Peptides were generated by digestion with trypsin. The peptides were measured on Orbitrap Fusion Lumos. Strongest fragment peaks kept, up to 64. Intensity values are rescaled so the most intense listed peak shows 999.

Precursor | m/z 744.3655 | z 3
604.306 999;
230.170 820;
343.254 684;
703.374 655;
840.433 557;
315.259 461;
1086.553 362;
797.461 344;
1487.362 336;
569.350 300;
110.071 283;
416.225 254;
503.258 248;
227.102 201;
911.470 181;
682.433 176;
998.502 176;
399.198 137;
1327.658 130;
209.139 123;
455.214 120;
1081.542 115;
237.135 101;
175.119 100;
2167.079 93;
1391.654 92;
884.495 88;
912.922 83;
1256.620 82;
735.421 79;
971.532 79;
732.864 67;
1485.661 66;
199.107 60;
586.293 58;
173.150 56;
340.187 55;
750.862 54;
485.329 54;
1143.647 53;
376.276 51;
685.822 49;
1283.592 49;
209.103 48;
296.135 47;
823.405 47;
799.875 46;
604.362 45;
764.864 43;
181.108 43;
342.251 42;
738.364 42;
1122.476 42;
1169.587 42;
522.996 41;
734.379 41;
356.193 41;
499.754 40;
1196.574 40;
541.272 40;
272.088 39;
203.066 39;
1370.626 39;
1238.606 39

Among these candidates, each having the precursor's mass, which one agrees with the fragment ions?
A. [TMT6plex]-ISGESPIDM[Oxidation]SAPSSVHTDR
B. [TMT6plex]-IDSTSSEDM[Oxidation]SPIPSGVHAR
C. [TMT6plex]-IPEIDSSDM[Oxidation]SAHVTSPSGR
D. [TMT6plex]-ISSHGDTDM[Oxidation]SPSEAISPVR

Answer C: [TMT6plex]-IPEIDSSDM[Oxidation]SAHVTSPSGR. The matched b and y ions number 4 for A, 2 for B, 18 for C and 2 for D.

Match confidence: high, 99%
Ions assigned: 604.306 [y6] | 230.170 [tag ion] | 343.254 [b1] | 703.374 [y7] | 840.433 [y8] | 315.259 [a1] | 1086.553 [b8] | 797.461 [b5] | 569.350 [b3] | 110.071 [imm. H] | 416.225 [y4] | 503.258 [y5] | 227.102 [int(PE)] | 911.470 [y9] | 682.433 [b4] | 998.502 [y10] | 399.198 [y4-17] | 1327.658 [b11-64] | 209.139 [int(HV-28)] | 455.214 [int(PEID)] | 1081.542 [y11-64] | 237.135 [int(HV)] | 175.119 [y1] | 1391.654 [b11] | 884.495 [b6] | 1256.620 [b10-64] | 971.532 [b7] | 1485.661 [y15-64] | 199.107 [int(PE-28)] | 586.293 [y6-18] | 340.187 [int(PEI)] | 1283.592 [y13-64] | 209.103 [int(AH)] | 296.135 [int(SAH)] | 823.405 [y8-17] | 764.864 [b12^2+] | 181.108 [int(AH-28)] | 738.364 [precursor-18^3+] | 1169.587 [b9-64] | 499.754 [y10^2+] | 1196.574 [y12-64] | 203.066 [int(DS)] | 1370.626 [y14-64]